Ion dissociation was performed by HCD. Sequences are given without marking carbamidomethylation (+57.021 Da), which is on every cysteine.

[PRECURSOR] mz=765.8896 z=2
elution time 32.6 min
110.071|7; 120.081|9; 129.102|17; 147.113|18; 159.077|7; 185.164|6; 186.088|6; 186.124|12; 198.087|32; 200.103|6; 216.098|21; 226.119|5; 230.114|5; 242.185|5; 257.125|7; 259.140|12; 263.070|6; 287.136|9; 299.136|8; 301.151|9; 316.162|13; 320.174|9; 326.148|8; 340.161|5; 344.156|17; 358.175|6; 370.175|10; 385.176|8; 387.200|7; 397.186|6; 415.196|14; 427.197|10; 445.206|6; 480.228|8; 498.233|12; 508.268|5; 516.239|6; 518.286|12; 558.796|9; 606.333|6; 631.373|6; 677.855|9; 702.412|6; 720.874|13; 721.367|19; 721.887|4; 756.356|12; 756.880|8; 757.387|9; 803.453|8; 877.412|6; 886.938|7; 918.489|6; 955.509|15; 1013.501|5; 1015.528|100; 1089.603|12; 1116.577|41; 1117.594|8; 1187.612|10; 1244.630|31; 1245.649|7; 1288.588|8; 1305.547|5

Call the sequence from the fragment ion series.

The uncharged mass of the precursor at m/z 765.8896 (2+) is 1529.765 Da.

The y-ion series, read from the C-terminus, with a start of 19.018 (water plus a proton):
y1 147.113: +128.095 = K
y(n) 518.286: +371.173 = residues not identified by this step
y(n) 631.373: +113.087 = L/I
y(n) 702.412: +71.039 = A
y(n) 803.453: +101.041 = T
y(n) 918.489: +115.036 = D
y(n) 1015.528: +97.039 = P
y(n) 1116.577: +101.049 = T
y(n) 1187.612: +71.035 = A
y(n) 1244.630: +57.018 = G
From the last y ion up to MH+: 286.14 = residues not identified by this step

The b series goes from the N-terminus, and its starting value is a proton (1.007):
b2 159.077: +158.070 = possibly A + S, or G + T (order not shown)
b3 216.098: +57.021 = G
b4 287.136: +71.038 = A
b5 344.156: +57.020 = G
b6 415.196: +71.040 = A
b7 516.239: +101.043 = T
b(n) 1013.501: +497.262 = residues not identified by this step

These singly charged ions give only part of the sequence: [158.070 Da]GAGATPDTAL[371.173 Da]K. L is written for L/I.

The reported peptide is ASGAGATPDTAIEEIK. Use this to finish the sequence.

AS weighs 158.069, for the gap of 158.070.
EEI weighs 371.169, for the gap of 371.173.
Peptide mass: 1529.757 Da (calculated).

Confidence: 99%
Marked peaks: 129.102 [y1-H2O], 147.113 [y1], 159.077 [b2], 186.088 [internal GAG], 198.087 [b3-H2O], 200.103 [internal AGA], 216.098 [b3], 230.114 [internal GAT], 242.185 [y2-H2O], 257.125 [internal GAGA], 259.140 [a4], 287.136 [b4], 301.151 [internal AGAT], 316.162 [a5], 326.148 [b5-H2O], 344.156 [b5], 387.200 [a6], 397.186 [b6-H2O], 415.196 [b6], 498.233 [b7-H2O], 508.268 [y9²⁺], 516.239 [b7], 518.286 [y4], 558.796 [y10²⁺], 631.373 [y5], 677.855 [y14-H2O²⁺], 702.412 [y6], 721.367 [y15-H2O²⁺], 756.880 [p-H2O²⁺], 757.387 [p-NH3²⁺], 803.453 [y7], 918.489 [y8], 1013.501 [b12], 1015.528 [y9], 1116.577 [y10], 1187.612 [y11], 1244.630 [y12]